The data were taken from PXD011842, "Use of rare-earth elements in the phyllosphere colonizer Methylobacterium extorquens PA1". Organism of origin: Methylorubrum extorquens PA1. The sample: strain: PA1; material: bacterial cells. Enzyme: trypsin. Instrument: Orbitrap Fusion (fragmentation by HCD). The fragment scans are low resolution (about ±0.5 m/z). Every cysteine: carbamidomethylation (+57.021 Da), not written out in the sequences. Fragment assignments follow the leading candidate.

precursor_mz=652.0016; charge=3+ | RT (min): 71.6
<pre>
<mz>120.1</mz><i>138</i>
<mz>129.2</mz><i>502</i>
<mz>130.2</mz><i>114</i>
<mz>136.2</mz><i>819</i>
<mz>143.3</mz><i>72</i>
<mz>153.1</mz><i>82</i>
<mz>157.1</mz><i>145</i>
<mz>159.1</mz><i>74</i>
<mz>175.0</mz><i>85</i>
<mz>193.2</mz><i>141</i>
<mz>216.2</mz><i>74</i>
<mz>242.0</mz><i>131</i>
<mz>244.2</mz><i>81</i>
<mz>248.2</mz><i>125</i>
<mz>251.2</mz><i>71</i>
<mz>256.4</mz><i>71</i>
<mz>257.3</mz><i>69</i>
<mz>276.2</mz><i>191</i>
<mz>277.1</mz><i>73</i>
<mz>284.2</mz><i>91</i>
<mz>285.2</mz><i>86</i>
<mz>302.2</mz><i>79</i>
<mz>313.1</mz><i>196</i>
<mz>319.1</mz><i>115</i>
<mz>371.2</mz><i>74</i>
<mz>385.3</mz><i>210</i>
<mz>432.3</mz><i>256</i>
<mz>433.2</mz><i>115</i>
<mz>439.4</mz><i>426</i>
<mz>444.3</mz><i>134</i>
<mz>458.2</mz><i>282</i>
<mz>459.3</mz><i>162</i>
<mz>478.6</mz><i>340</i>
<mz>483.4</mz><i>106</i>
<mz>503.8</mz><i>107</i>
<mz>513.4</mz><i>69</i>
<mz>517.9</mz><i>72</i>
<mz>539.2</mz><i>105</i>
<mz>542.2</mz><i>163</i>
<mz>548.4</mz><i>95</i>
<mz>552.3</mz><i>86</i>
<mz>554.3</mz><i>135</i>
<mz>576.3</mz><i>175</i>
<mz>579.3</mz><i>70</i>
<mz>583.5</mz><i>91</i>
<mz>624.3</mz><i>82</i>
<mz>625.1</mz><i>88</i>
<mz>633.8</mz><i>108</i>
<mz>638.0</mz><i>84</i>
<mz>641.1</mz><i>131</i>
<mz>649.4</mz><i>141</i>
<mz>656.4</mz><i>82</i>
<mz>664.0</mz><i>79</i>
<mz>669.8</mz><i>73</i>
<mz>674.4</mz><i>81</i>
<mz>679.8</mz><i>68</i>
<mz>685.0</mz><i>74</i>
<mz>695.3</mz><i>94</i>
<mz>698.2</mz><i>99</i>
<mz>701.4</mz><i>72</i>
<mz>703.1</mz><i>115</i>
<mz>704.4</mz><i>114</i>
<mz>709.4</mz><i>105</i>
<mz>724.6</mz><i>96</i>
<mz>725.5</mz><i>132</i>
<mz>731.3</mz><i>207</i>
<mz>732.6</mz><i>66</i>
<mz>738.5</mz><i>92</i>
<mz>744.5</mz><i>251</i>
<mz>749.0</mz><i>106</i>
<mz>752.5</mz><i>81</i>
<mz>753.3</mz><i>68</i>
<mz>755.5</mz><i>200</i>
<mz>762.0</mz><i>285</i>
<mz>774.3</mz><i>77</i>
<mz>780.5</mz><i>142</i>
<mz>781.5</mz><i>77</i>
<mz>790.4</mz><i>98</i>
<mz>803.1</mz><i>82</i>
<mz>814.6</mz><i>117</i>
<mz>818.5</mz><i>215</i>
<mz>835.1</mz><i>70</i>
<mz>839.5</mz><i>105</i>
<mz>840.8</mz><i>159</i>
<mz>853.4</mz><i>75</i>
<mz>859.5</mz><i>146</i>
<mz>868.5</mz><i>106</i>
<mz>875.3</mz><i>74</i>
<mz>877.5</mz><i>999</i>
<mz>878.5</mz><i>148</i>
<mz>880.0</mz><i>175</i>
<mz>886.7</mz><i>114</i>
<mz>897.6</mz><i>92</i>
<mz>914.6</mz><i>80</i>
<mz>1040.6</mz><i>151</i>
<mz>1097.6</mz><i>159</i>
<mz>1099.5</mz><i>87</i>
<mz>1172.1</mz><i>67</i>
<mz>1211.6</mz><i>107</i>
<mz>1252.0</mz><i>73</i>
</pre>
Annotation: 120.1 = F immonium; 129.2 = y1-H2O; 136.2 = Y immonium; 193.2 = y3^2; 284.2 = y2; 302.2 = b2-NH3; 385.3 = y3; 432.3 = b3; 439.4 = y7^2; 548.4 = y4; 649.4 = y5; 656.4 = b6-NH3; 669.8 = y12^2; 744.5 = b7; 762.0 = y14^2; 780.5 = y6; 781.5 = y6 isotope; 818.5 = y15^2; 877.5 = y7; 878.5 = y7 isotope; 914.6 = b9; 1040.6 = y8; 1097.6 = y9
Plausible peptides:
1) [+43.0058]-FKIPSGAIGYPMTYTHK (90%)
Formula: C91H136N22O24S